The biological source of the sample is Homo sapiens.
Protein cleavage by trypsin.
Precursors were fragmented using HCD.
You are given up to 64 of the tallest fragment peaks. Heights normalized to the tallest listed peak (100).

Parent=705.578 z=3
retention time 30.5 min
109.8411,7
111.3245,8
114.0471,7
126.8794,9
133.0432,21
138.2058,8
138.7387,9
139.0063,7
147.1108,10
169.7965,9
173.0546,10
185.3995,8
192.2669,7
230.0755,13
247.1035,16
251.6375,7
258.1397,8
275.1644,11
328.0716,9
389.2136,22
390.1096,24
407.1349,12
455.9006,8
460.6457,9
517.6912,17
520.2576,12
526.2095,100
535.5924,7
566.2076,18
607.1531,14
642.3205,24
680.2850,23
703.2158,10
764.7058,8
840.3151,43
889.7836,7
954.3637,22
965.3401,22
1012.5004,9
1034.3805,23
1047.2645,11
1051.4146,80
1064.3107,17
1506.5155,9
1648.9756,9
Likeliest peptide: DGGC(cam)C(cam)GGDGNNPNC(cam)C(cam)MNQK
Conf.: 99%
Modifications: carbamidomethylation on C4, carbamidomethylation on C5, carbamidomethylation on C14 and carbamidomethylation on C15; Molecular formula: C75H119N29O33S5; Calculated mass: 2113.7129 Da; Share of listed intensity explained: 62%; Source protein: Xanthine dehydrogenase/oxidase (XDH, P47989); Residues: 166-184; Protein's organism: Homo sapiens
What each peak is: immonium C(cam) (133.0432), y1 (147.1108), b2 (173.0546), b3 (230.0755), y2-NH3 (258.1397), y3 (389.2136), b4 (390.1096), y8-NH3(2+) (517.6912), y4 (520.2576), y8(2+) (526.2095), b6 (607.1531), y5 (680.2850), y6 (840.3151), y7 (954.3637), y8-NH3 (1034.3805), y8 (1051.4146), b11 (1064.3107)